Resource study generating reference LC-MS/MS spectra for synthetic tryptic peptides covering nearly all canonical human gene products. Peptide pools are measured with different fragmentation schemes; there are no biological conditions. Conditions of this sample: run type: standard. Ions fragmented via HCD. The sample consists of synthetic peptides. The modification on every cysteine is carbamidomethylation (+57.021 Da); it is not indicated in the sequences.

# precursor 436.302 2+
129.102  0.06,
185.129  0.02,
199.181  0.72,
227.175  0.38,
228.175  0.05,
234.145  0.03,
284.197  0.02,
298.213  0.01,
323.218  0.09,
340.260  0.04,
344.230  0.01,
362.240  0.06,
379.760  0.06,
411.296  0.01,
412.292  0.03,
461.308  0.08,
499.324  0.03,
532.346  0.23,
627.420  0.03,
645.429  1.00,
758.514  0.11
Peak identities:
129.102,y1-18
185.129,internal LA
199.181,a2
227.175,b2
234.145,y2
284.197,internal LAV
298.213,internal ILA
323.218,y6^2
340.260,b3
344.230,y3-18
362.240,y3
379.760,y7^2
411.296,b4
412.292,internal LAVK
461.308,y4
532.346,y5
627.420,y6-18
645.429,y6
758.514,y7
Peptide call: IILAVKSK [99%]
Modified residues: none | Chemical formula: C41H78N10O10 | Backbone bonds with an ion: 6 of 7 | Precursor neutral mass: 870.589 Da | Residues the ladder does not order: S7-K8